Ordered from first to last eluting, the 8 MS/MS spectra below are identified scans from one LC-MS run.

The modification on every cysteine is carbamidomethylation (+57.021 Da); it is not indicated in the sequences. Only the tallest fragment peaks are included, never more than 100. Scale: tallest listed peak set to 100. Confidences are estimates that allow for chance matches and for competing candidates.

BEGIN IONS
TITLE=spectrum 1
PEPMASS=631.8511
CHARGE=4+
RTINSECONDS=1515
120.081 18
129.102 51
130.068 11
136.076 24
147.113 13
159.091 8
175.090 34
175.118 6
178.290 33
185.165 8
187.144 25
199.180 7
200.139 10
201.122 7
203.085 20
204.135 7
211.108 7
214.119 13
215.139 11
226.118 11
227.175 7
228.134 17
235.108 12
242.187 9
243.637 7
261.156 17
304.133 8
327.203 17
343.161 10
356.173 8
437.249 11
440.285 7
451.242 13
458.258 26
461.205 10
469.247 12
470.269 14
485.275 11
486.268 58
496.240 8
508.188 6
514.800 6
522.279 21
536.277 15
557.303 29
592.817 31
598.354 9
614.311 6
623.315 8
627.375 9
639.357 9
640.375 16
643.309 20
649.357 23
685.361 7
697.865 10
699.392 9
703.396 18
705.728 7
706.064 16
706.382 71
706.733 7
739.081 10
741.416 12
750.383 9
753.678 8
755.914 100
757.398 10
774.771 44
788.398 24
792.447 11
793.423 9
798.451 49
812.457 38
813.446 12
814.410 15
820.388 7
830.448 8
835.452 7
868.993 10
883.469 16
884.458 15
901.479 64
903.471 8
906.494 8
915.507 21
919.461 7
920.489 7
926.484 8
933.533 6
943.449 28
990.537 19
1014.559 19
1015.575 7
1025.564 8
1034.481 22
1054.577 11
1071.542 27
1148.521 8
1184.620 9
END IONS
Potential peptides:
* MATLKDQLIVNLLKEEQAPQNK (99%)
Formula: C110H190N30O35S; Bond coverage: 19 of 21; Taxon: Mus musculus
Peak identities: y1 = 147.113, y2 = 261.156, y4 = 486.268, y4++ = 243.637, y5 = 557.303, y6 = 685.361, y7 = 814.410, y8 = 943.449, y9 = 1071.542, y9++ = 536.277, y10 = 1184.620, y10++ = 592.817, y11++ = 649.357, y12++ = 706.382, y13++ = 755.914, y14++ = 812.457, y15++ = 868.993, y17++ = 990.537, y18++ = 1054.577, y18+++ = 703.396, y20+++ = 774.771, y21+++ = 798.451, b2 = 203.085, b3 = 304.133, b7 = 788.398, b8 = 901.479, b8++ = 451.242, b9 = 1014.559, b21+++ = 793.423, y1-H2O = 129.102, y12-NH3++ = 697.865, b6-NH3 = 643.309, b8-H2O = 883.469, b8-NH3 = 884.458, a2 = 175.090, int TL-CO = 187.144, int LI-CO = 199.180, int NL-CO = 200.139, int VN = 214.119, int TL = 215.139, int PQ = 226.118, int LI = 227.175, int NL = 228.134, int LK = 242.187, int IVN = 327.203, int LIVN = 440.285, int TLKD = 458.258, int LKDQ = 485.275

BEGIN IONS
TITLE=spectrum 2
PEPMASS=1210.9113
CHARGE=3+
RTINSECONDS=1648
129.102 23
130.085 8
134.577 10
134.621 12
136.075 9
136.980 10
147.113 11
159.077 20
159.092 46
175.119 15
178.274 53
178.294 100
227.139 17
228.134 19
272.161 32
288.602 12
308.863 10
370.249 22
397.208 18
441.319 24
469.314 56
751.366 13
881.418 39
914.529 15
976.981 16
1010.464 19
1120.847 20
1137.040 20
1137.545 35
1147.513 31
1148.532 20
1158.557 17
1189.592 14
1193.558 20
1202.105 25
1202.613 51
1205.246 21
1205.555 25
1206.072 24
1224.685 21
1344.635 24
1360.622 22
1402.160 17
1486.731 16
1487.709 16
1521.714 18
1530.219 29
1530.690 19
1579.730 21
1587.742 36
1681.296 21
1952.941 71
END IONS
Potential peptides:
* SALWDSGLDYLHGTGHGVGSFLNVHEGPCGISYK (90%)
Formula: C162H236N44O50S; Bond coverage: 10 of 33; Taxon: Mus musculus
Peak identities: y1 = 147.113, y3 = 397.208, y8 = 881.418, y9 = 1010.464, y10 = 1147.513, y12 = 1360.622, y22++ = 1137.040, y23++ = 1205.555, b2 = 159.077, b3 = 272.161, y1-H2O = 129.102, y1-NH3 = 130.085, p-NH3+++ = 1205.246, Y immonium = 136.075, W immonium = 159.092, y22++ iso1 = 1137.545

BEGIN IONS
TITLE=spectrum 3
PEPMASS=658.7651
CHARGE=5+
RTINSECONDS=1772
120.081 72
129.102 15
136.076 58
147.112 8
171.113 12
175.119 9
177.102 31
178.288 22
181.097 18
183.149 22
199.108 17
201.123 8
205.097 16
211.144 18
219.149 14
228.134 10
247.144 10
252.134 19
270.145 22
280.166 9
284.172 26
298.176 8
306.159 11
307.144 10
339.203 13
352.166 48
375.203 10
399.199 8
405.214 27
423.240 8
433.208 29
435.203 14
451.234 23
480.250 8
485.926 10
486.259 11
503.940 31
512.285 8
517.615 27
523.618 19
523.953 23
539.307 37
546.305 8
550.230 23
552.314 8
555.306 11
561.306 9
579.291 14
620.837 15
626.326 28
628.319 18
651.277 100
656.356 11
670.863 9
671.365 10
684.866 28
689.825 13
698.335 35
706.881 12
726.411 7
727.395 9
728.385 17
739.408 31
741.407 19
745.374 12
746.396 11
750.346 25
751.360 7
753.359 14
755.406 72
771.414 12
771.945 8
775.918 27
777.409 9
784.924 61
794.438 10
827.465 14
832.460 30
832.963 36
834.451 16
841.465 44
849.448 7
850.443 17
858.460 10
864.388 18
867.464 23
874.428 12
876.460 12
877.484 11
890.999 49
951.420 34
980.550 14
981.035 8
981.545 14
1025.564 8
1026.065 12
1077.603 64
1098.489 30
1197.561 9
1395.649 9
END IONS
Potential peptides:
* LPMFYLVNRPHISLVPTAYPLQINLDHK (99%)
Formula: C155H241N39O38S; Bond coverage: 18 of 27; Taxon: Mus musculus
Peak identities: y1 = 147.112, y2 = 284.172, y3 = 399.199, y4 = 512.285, y5 = 626.326, y6 = 739.408, y6+++ = 247.144, y7 = 867.464, y8 = 980.550, y9 = 1077.603, y9++ = 539.307, y10++ = 620.837, y11++ = 656.356, y12++ = 706.881, y13++ = 755.406, y13+++ = 503.940, b2 = 211.144, b11++ = 684.866, b12++ = 741.407, b13++ = 784.924, b13+++ = 523.618, b14++ = 841.465, b15++ = 890.999, b18++ = 1025.564, y1-H2O = 129.102, y7-NH3 = 850.443, y13-H2O++ = 746.396, b13-H2O++ = 775.918, b14-H2O++ = 832.460, b17-NH3++ = 981.545, a2 = 183.149, int PT-CO = 171.113, int PT-H2O = 181.097, int PT = 199.108, int IS = 201.123, int IN = 228.134, int PTA-H2O = 252.134, int PTA = 270.145, int VPT-H2O = 280.166, int VPT = 298.176, int PLQ = 339.203, int PTAY = 433.208, F immonium = 120.081, Y immonium = 136.076, b13+++ iso1 = 523.953, b14-H2O++ iso1 = 832.963, b18++ iso1 = 1026.065

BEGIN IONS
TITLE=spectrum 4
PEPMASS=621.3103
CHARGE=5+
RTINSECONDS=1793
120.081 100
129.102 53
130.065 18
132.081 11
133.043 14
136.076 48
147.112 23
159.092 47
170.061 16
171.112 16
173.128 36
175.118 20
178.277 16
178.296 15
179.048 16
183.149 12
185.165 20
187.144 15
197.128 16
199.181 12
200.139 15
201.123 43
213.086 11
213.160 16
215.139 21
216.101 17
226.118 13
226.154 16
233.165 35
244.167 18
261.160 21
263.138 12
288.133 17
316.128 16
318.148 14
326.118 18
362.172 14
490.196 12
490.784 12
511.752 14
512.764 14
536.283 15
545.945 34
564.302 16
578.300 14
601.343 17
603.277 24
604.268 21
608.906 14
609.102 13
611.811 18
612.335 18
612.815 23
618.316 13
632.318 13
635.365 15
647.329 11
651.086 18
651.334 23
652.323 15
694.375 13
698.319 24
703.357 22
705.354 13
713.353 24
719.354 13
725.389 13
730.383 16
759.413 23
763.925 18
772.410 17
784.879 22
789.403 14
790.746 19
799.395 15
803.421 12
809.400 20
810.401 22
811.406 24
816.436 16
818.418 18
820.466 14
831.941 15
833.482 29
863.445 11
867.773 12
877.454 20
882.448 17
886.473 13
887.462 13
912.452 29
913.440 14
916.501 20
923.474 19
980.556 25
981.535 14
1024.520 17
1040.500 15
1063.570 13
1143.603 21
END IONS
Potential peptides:
* WEWPGAPKPLEKCDLEAAFFEGHFLK (90%)
Formula: C148H208N34O38S; Bond coverage: 7 of 25; Taxon: Mus musculus
Peak identities: y1 = 147.112, y5 = 601.343, y6 = 730.383, y7 = 877.454, y8 = 1024.520, y8++ = 512.764, y23+++ = 867.773, b2 = 316.128, y1-H2O = 129.102, y6-NH3 = 713.353, a2 = 288.133, F immonium = 120.081, C(cam) immonium = 133.043, W immonium = 159.092

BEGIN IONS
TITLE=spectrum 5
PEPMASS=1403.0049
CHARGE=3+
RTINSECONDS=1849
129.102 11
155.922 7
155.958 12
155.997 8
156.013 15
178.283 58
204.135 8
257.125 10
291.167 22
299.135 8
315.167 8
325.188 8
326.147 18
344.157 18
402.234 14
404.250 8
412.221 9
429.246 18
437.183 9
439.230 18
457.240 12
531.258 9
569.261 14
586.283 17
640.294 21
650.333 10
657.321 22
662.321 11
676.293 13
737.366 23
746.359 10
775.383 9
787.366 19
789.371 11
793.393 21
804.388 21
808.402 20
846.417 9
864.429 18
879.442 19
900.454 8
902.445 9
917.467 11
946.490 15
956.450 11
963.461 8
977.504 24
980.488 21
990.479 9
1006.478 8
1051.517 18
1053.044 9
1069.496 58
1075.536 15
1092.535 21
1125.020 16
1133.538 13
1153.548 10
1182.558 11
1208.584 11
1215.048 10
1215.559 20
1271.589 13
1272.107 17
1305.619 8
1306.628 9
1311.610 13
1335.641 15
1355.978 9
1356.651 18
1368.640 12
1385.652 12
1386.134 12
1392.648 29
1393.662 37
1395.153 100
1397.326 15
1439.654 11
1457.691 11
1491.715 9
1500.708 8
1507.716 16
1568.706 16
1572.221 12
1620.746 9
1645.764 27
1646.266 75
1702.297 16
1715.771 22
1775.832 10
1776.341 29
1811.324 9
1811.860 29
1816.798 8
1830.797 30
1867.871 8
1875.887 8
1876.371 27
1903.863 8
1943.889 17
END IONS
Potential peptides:
* AANSLEAFIFETQDKLYQPEYQEVSTEEQREEISGK (99%)
Formula: C184H280N46O67; Bond coverage: 24 of 35; Taxon: Mus musculus
Peak identities: y2 = 204.135, y3 = 291.167, y4 = 404.250, y8 = 946.490, y9 = 1075.536, y11 = 1305.619, y12 = 1392.648, y13 = 1491.715, y13++ = 746.359, y14 = 1620.746, y16++ = 956.450, y18++ = 1069.496, y19++ = 1133.538, y20++ = 1215.048, y21++ = 1271.589, y22++ = 1335.641, y25++ = 1507.716, y26++ = 1572.221, y27++ = 1645.764, y28++ = 1702.297, y29++ = 1775.832, y31++ = 1875.887, b3 = 257.125, b4 = 344.157, b5 = 457.240, b6 = 586.283, b7 = 657.321, b8 = 804.388, b9 = 917.467, y1-H2O = 129.102, y13-H2O++ = 737.366, y19-NH3++ = 1125.020, b4-H2O = 326.147, b5-H2O = 439.230, b6-NH3 = 569.261, b7-NH3 = 640.294, b8-NH3 = 787.366, b9-NH3 = 900.454, a5 = 429.246, p-NH3+++ = 1397.326, int NSL = 315.167, y20++ iso1 = 1215.559, y11 iso1 = 1306.628, y12 iso1 = 1393.662, y27++ iso1 = 1646.266, y29++ iso1 = 1776.341

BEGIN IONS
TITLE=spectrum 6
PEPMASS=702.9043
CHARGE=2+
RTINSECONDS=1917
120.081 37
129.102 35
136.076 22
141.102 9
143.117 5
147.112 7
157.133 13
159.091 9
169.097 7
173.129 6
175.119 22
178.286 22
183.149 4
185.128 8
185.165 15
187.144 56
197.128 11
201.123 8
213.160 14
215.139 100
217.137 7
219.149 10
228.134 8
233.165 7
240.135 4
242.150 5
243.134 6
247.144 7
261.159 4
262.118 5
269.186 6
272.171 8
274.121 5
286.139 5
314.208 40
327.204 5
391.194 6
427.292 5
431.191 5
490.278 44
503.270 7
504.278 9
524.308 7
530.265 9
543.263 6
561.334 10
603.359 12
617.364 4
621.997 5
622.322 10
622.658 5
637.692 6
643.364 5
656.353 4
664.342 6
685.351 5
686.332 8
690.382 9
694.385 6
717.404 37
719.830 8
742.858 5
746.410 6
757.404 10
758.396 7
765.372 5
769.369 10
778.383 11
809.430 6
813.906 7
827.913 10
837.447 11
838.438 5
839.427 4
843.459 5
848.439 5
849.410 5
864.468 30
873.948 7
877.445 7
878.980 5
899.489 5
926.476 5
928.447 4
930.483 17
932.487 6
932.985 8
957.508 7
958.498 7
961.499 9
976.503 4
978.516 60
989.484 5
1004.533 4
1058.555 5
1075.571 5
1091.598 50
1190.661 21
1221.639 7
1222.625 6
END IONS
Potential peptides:
* TLVLNFNLPFAR (99%)
Formula: C67H105N17O16; Bond coverage: 8 of 11; Taxon: Mus musculus
Peak identities: y1 = 175.119, y4 = 490.278, y5 = 603.359, y6 = 717.404, y7 = 864.468, y8 = 978.516, y9 = 1091.598, y10 = 1190.661, b2 = 215.139, b3 = 314.208, b4 = 427.292, b2-H2O = 197.128, b5-NH3 = 524.308, a2 = 187.144, p-NH3++ = 694.385, int LV-CO = 185.165, int LV = 213.160, int LN = 228.134, int NF = 262.118, int VLN = 327.204, F immonium = 120.081

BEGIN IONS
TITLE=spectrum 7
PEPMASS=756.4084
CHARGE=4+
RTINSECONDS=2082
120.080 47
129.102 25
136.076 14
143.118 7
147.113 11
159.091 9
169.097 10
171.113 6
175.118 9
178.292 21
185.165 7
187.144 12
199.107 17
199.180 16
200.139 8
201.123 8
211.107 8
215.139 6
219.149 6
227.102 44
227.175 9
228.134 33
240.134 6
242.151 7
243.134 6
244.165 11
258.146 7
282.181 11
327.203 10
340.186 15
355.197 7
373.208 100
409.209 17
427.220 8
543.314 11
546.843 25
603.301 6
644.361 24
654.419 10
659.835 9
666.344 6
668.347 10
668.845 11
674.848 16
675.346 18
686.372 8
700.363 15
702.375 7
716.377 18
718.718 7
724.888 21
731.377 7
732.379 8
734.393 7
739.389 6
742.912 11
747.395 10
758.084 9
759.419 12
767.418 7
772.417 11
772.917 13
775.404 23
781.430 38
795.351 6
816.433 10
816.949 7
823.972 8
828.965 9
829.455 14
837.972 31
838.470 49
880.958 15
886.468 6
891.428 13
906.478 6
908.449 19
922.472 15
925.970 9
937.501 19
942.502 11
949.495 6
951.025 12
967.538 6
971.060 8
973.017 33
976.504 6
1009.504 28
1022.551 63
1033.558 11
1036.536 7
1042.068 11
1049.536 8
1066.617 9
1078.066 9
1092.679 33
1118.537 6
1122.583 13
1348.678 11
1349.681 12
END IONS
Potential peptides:
* QNNHGMLLKGEILLLPELSFMTGIPEK (99%)
Formula: C136H224N34O39S2; Bond coverage: 15 of 26; Taxon: Mus musculus
Peak identities: y1 = 147.113, y3 = 373.208, y5 = 543.314, y6 = 644.361, y7 = 775.404, y8 = 922.472, y9 = 1009.504, y10 = 1122.583, y12 = 1348.678, y12++ = 674.848, b7 = 795.351, b8 = 908.449, b9 = 1036.536, b12++ = 668.347, b13++ = 724.888, b14++ = 781.430, b15++ = 837.972, b17++ = 951.025, y1-H2O = 129.102, y2-H2O = 258.146, y3-H2O = 355.197, b12-NH3++ = 659.835, b13-NH3++ = 716.377, b14-H2O++ = 772.417, b14-NH3++ = 772.917, b15-H2O++ = 828.965, b15-NH3++ = 829.455, b17-NH3++ = 942.502, b19-H2O++ = 1042.068, int LPE = 340.186, int PELS = 427.220, F immonium = 120.080, b12++ iso1 = 668.845, y12++ iso1 = 675.346, b15++ iso1 = 838.470, y12 iso1 = 1349.681

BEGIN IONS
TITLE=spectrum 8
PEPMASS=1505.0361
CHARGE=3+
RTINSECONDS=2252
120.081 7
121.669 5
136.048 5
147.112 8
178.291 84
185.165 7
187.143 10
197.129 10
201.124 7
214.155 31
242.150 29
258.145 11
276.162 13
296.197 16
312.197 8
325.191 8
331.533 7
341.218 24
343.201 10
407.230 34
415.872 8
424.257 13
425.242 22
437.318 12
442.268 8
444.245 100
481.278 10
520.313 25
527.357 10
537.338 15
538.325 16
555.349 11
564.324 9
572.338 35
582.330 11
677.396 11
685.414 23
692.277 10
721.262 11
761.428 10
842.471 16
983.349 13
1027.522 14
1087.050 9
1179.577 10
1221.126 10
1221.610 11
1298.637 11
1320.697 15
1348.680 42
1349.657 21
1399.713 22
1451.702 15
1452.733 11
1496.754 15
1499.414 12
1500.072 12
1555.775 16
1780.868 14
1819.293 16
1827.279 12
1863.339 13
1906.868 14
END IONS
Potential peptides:
* QLVTLFSAPNYCGEFDNAGAMMSVDETLMCSFQILKPAEK (90%)
Formula: C197H306N48O63S5; Bond coverage: 12 of 39; Taxon: Mus musculus
Peak identities: y1 = 147.112, y4 = 444.245, y5 = 572.338, y6 = 685.414, y11 = 1320.697, y20++ = 1179.577, y32++ = 1827.279, b2 = 242.150, b3 = 341.218, b4 = 442.268, b5 = 555.349, b13 = 1451.702, y2-H2O = 258.145, b4-H2O = 424.257, b4-NH3 = 425.242, b5-H2O = 537.338, b5-NH3 = 538.325, b8-H2O = 842.471, a2 = 214.155, a5 = 527.357, int VT = 201.124, int PNYCGE = 721.262, F immonium = 120.081

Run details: Taxon: Mus musculus. Adult mouse testis lysate in nondenaturing buffer; IP with anti-SMG6, anti-SMG7 or rabbit IgG on Dynabeads Protein G; washed; nanoLC (C18, 30 min gradient) Orbitrap MS with HCD data-dependent acquisition. Sample conditions: material: chromatoid body from testis; genotype: Smg6 germ-cell conditional knockout (Ngn3-Cre); extract: DDX4 immunoprecipitation (chromatoid body isolation). Cleavage enzyme: trypsin. Fragmentation by HCD; spectra measured on LTQ Orbitrap Elite.